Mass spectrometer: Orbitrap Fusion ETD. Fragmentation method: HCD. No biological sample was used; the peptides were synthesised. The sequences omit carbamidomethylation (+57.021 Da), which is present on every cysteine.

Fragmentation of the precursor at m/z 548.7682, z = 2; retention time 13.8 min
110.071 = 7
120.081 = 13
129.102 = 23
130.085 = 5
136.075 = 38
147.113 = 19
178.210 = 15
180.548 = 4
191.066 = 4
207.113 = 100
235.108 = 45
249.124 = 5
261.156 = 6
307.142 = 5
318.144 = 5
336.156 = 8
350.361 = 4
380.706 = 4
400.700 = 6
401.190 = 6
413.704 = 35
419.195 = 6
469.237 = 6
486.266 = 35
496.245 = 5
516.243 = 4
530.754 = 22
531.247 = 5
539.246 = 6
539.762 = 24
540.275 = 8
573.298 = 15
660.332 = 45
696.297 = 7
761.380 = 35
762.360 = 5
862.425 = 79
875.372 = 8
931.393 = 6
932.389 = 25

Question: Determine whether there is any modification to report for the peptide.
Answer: No, nothing to report.

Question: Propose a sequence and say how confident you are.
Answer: SFTTSSPQNK (high)

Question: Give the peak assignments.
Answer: imm. F 120.08, y1-H2O 129.10, y1-NH3 130.09, y1 147.11, a2 207.11, b2 235.11, FT internal 249.12, y2 261.16, b3-H2O 318.14, b3 336.16, b4-H2O 419.20, y4-NH3 469.24, y4 486.27, y9-H2O++ 496.25, prec-H2O++ 539.76, y5 573.30, y6 660.33, y7 761.38, y8 862.43

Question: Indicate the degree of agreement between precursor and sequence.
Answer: Calc. m/z 548.7671, error +2.0 ppm.

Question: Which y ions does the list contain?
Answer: y1, y2, y4, y5, y6, y7 and y8.

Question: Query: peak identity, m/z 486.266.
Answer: m/z 486.266 is labelled y4, which refers to the last 4 residues (PQNK), charge 1+.

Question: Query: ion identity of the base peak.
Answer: You are looking at a2 at m/z 207.113, which corresponds to the first 2 residues (SF), charge 1+, minus CO.